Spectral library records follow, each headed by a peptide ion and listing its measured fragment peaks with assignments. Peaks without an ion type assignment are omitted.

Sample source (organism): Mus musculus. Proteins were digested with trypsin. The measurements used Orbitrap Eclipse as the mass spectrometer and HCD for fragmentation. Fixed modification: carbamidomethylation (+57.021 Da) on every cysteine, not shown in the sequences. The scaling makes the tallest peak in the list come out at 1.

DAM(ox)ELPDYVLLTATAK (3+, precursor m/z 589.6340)
<pre>
129.102 ... 0.485 [y1-18]
130.086 ... 0.203 [y1-17]
136.075 ... 0.910 [imm. Y]
147.112 ... 0.536 [y1]
319.198 ... 0.224 [y3]
463.150 ... 0.406 [b4]
491.284 ... 0.545 [y5]
548.242 ... 0.212 [a5]
576.236 ... 0.542 [b5]
604.368 ... 0.870 [y6]
717.452 ... 1.000 [y7]
816.525 ... 0.206 [y8]
951.383 ... 0.242 [b8]
</pre>
P(correct): 99%